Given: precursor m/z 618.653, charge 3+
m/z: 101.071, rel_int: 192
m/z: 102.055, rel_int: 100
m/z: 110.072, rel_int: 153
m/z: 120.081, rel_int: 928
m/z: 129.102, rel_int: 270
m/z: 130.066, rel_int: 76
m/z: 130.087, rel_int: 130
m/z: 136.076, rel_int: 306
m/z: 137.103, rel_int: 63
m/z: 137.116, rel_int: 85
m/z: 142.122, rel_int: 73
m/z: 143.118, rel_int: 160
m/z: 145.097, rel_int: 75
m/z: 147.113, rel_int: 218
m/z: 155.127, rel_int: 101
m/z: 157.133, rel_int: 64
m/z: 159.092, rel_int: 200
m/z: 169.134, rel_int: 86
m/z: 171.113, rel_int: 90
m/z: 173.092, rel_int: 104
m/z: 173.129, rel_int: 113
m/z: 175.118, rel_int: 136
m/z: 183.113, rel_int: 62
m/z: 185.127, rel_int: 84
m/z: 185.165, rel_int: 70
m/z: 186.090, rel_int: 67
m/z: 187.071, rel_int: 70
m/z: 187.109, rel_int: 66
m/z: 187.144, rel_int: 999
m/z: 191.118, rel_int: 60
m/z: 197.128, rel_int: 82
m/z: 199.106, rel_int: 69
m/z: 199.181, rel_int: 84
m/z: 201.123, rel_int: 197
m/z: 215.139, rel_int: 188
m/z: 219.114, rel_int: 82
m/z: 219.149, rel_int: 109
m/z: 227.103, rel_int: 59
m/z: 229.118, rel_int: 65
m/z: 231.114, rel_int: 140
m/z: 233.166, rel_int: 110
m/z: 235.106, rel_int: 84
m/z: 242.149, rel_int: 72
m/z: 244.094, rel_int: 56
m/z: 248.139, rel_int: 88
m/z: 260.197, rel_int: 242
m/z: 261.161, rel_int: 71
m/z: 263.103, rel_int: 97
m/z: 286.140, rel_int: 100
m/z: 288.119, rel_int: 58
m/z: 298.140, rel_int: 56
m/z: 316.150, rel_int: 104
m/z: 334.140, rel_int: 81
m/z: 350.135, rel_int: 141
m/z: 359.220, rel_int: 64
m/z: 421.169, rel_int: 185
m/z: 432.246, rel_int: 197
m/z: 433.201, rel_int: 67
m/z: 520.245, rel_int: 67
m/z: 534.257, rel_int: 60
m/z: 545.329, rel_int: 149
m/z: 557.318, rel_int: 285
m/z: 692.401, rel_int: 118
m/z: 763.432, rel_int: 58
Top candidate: ISDFAVTADGNAFIGDIK
Confidence: 0.99
Alternatives: none in contention
Mods: none
Elemental formula: C83H128N20O28
Calculated mass: 1852.9207 Da
Intensity explained: 40%
Bonds covered: 9 of 17
Source protein: Inter-alpha-trypsin inhibitor heavy chain H1 (ITIH1, P19827)
Position in protein: 97-114
Residues whose order the peaks leave open: I1-S2, F4-A5, V6-N11, G15-D16
Peak labels:
imm. F: 120.081
y1-H2O: 129.102
y1-NH3: 130.087
y1: 147.113
a2: 173.129
b2-H2O: 183.113
b2: 201.123
int(ADG): 244.094
y2: 260.197
int(IGD): 286.140
int(TAD): 288.119
b3-H2O: 298.140
b3: 316.150
int(DFA): 334.140
int(SDF): 350.135
int(SDFA): 421.169
y4: 432.246
b5: 534.257
y5: 545.329
y6: 692.401
y7: 763.432

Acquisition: The analysed material came from Homo sapiens. Experimental condition: material: breast tumour tissue (FFPE) spiked with super-SILAC mix. Fragmentation = HCD.